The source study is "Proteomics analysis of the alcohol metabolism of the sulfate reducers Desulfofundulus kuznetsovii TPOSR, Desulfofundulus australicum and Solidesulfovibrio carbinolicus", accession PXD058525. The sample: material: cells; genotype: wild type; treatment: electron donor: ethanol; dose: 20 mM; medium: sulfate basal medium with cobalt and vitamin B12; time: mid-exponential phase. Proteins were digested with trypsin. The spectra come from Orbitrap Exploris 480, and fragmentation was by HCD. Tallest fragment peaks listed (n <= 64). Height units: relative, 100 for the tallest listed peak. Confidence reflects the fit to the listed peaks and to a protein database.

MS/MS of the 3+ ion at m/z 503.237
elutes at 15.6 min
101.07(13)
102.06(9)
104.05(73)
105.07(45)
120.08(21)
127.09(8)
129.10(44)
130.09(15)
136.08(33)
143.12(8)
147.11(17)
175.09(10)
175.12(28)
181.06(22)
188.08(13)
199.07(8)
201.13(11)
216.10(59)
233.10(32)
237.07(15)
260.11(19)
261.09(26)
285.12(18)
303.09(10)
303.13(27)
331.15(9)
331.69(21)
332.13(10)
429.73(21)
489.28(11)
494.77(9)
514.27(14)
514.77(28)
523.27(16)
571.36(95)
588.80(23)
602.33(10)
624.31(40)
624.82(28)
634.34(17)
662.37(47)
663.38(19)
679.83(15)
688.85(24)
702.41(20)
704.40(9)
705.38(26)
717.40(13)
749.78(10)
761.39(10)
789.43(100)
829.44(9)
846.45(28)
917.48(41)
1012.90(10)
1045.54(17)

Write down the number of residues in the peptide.
Number of residues: 13.

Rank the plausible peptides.
MEAMQAELDRGEK
Estimated confidence: very high

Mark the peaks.
| m/z | ion |
|---|---|
| 104.05 | imm. M |
| 129.10 | y1-H2O |
| 917.48 | y8 |
| 624.31 | y11²⁺ |
| 233.10 | a2 |
| 514.77 | y9-NH3²⁺ |
| 846.45 | y7 |
| 261.09 | b2 |
| 688.85 | y12²⁺ |
| 588.80 | y10²⁺ |
| 147.11 | y1 |
| 1045.54 | y9 |
| 523.27 | y9²⁺ |
| 130.09 | y1-NH3 |
| 679.83 | y12-H2O²⁺ |
| 514.27 | y9-H2O²⁺ |
| 717.40 | y6 |
| 101.07 | imm. Q |
| 489.28 | y4 |
| 332.13 | b3 |
| 331.15 | internal AMQ |
| 102.06 | imm. E |

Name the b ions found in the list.
b2 and b3.

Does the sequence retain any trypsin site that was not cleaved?
The peptide has 1, after R10.

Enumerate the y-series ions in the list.
y1, y4, y6, y7, y8, y9, y10, y11 and y12.

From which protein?
Uncharacterized protein (C3Y92_04430, A0A4P6HN26, Solidesulfovibrio carbinolicus), residues 89 to 101.